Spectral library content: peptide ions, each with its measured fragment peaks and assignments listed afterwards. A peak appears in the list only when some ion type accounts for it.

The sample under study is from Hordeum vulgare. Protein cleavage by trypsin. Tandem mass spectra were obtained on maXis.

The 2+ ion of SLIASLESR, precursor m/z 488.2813
<pre>
262.154 0.35 <y2>
314.212 0.10 <b3>
322.673 0.05 <y6-H2O^2>
391.197 0.16 <y3>
504.283 0.13 <y4>
573.299 0.13 <y5-H2O>
591.313 0.59 <y5>
644.339 0.10 <y6-H2O>
662.352 1.00 <y6>
775.434 0.32 <y7>
</pre>
Conf.: high

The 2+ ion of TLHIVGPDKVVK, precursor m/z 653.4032
<pre>
334.189 0.10 <b3-H2O>
341.184 0.05 <internal PDK>
345.255 0.06 <y3>
352.202 1.00 <b3>
398.204 0.08 <internal GPDK>
437.293 0.07 <a4>
465.286 0.42 <b4>
473.350 0.17 <y4>
536.362 0.04 <a5>
546.340 0.04 <y10^2>
564.352 0.18 <b5>
588.372 0.03 <y5>
621.367 0.04 <b6>
685.424 0.10 <y6>
742.449 0.26 <y7>
823.515 0.02 <y8-H2O>
833.459 0.04 <b8>
841.520 0.31 <y8>
954.608 0.12 <y9>
</pre>
Conf.: high

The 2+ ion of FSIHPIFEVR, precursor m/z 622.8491
<pre>
257.162 0.04 <y2-NH3>
274.188 0.37 <y2>
277.119 0.02 <internal FE>
320.175 0.05 <internal SIH-H2O>
320.202 0.02 <a3>
330.185 0.09 <b3-H2O>
338.184 0.08 <internal SIH>
403.232 0.05 <y3>
449.252 0.03 <y7^2>
457.258 0.31 <a4>
467.245 0.06 <b4-H2O>
485.252 0.37 <b4>
533.276 0.03 <y4-NH3>
550.302 0.09 <y4>
663.391 0.05 <y5>
743.414 0.02 <y6-NH3>
760.440 1.00 <y6>
897.496 0.10 <y7>
</pre>
Conf.: high